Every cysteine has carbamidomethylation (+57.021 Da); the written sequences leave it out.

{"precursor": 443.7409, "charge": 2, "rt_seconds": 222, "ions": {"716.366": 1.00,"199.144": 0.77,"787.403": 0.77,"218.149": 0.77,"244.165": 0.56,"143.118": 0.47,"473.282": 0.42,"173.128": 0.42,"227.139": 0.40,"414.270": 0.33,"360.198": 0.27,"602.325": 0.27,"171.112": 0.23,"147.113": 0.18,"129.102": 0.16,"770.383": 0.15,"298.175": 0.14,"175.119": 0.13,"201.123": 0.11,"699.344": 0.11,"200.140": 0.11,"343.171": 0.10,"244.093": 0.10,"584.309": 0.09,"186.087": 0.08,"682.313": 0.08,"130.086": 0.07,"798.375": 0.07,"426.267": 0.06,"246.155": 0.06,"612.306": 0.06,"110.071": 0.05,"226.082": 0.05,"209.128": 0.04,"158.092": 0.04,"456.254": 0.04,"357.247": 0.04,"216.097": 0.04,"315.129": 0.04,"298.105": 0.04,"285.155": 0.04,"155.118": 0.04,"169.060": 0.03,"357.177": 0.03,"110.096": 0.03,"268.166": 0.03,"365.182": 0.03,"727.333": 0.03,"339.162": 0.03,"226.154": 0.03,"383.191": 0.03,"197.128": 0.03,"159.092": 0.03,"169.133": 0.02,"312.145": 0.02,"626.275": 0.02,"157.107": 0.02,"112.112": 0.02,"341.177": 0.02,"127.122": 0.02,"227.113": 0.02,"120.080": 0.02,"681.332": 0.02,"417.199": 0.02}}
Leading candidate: VANELNAR - 99%
Modifications: none | Theoretical neutral mass: 885.4668 Da | Explained intensity: 48% | Bond coverage: 7 of 7 | Neutral mass: 885.467 Da
Peak annotations: 175.119: y1 | 246.155: y2 | 360.198: y3 | 473.282: y4 | 602.325: y5 | 716.366: y6 | 787.403: y7 | 171.112: b2 | 285.155: b3 | 157.107: y1-H2O | 158.092: y1-NH3 | 343.171: y3-NH3 | 456.254: y4-NH3 | 584.309: y5-H2O | 699.344: y6-NH3 | 770.383: y7-NH3 | 143.118: a2 | 186.087: AN internal | 216.097: NE-CO internal | 226.082: NE-H2O internal | 244.093: NE internal | 315.129: ANE internal | 357.177: NEL internal

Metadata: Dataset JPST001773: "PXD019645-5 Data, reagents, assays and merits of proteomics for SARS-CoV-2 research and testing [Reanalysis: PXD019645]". Digestion was done with trypsin. Instrument used: Orbitrap Fusion Lumos.